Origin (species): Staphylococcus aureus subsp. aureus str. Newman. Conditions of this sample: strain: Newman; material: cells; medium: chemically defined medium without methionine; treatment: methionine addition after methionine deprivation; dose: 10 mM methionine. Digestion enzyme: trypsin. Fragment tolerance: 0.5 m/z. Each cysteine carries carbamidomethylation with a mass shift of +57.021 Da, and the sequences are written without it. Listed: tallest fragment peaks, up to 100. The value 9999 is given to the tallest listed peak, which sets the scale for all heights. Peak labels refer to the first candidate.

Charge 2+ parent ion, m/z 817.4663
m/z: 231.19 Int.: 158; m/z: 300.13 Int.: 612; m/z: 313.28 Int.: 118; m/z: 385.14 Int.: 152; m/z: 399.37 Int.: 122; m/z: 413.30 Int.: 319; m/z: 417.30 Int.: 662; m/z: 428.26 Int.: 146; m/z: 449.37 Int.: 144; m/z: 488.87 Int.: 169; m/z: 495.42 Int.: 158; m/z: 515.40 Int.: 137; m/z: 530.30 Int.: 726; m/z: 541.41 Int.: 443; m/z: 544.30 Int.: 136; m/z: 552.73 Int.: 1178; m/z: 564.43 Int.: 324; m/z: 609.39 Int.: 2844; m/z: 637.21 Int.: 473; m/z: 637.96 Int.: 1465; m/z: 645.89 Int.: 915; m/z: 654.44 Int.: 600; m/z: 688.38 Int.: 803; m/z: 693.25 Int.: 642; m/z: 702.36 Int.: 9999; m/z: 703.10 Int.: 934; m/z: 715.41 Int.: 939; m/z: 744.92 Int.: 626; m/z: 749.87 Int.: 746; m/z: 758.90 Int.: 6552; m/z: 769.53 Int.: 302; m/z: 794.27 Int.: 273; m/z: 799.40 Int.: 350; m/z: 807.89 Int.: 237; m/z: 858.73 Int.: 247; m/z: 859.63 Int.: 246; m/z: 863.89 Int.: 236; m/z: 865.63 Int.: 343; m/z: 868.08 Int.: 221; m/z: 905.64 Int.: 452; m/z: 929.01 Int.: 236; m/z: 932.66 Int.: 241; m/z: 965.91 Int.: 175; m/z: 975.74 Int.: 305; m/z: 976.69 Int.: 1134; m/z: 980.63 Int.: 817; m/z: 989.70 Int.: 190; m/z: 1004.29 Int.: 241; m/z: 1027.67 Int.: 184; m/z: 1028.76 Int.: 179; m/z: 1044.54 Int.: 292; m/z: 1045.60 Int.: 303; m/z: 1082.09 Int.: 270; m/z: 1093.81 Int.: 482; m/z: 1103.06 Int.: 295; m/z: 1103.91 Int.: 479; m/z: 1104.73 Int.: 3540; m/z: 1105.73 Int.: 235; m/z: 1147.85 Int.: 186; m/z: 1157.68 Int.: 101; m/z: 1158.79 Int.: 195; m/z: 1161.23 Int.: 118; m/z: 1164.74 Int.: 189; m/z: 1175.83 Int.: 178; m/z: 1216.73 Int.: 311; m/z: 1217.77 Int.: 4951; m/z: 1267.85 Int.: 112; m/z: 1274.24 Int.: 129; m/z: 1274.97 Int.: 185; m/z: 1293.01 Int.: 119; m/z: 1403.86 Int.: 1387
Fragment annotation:
m/z 417.30: y4
m/z 530.30: y5 +I
m/z 865.63: y8 +K(+8.01)AQ
m/z 980.63: y9 +D
m/z 1093.81: y10 +L
m/z 541.41: b5
m/z 654.44: b6 +L
m/z 769.53: b7 +D
m/z 905.64: b8 +K(+8.01)
m/z 976.69: b9 +A
m/z 1104.73: b10 +Q
m/z 1217.77: b11 +I
m/z 609.39: b11++
m/z 1403.86: b13 +GE
m/z 702.36: b13++
m/z 758.90: b14++ +I
m/z 637.96: b12++ or y12-H2O++
m/z 1105.73: b10 13C
Likeliest peptide: DIIQALDK(+8.01)AQIGEIV
Confidence: 99%
Also possible: none found
Mods: a heavy SILAC label on K8
Molecular formula: C66[13C]6H124N16[15N]2O24
Matched intensity: 69%
Cleavages seen: 9 of 14
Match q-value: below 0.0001
Observed mass: 1632.918 Da
Order taken from the database: D1-A5, G12-E13